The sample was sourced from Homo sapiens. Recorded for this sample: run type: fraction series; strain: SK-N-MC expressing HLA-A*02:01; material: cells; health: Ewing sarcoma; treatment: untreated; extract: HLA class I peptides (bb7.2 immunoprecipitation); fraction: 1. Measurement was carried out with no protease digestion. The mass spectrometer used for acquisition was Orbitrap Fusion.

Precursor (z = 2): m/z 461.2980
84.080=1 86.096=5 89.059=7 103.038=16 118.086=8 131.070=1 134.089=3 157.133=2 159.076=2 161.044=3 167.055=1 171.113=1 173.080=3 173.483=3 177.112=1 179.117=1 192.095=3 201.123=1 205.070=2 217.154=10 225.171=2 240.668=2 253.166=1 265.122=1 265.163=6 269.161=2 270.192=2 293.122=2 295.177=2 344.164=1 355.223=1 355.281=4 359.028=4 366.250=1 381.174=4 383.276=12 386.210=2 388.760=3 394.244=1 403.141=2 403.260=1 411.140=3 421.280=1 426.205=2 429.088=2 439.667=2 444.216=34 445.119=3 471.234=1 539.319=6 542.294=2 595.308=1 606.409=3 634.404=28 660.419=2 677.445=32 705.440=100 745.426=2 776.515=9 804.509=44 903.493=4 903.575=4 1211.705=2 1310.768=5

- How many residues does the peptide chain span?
  9 residues long.

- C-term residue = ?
  V, that is, valine.

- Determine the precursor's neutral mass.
  Taking the proton mass 1.00728 off the m/z and then multiplying by 2 gives 920.581 Da.

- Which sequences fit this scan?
  RLLPPGAVV
Match probability: 99%
Competing matches: none close

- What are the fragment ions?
  immonium L/I at 86.096 | y1 at 118.086 | internal-AV at 171.113 | y2 at 217.154 | b4++ at 240.668 | b2-NH3 at 253.166 | b2 at 270.192 | a3 at 355.281 | b3-NH3 at 366.250 | b3 at 383.276 | b8-NH3++ at 394.244 | internal-LLPP at 421.280 | y6 at 539.319 | a6 at 606.409 | b6 at 634.404 | a7 at 677.445 | b7 at 705.440 | a8 at 776.515 | b8 at 804.509

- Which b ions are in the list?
  b2, b3, b4, b6, b7 and b8.

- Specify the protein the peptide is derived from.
  Cytoplasmic tRNA 2-thiolation protein 1 (CTU1, Q7Z7A3), residues 46 to 54.

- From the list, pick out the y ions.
  y1, y2 and y6.

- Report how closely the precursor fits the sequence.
  Theory gives m/z 461.2976; the error is then +0.8 ppm.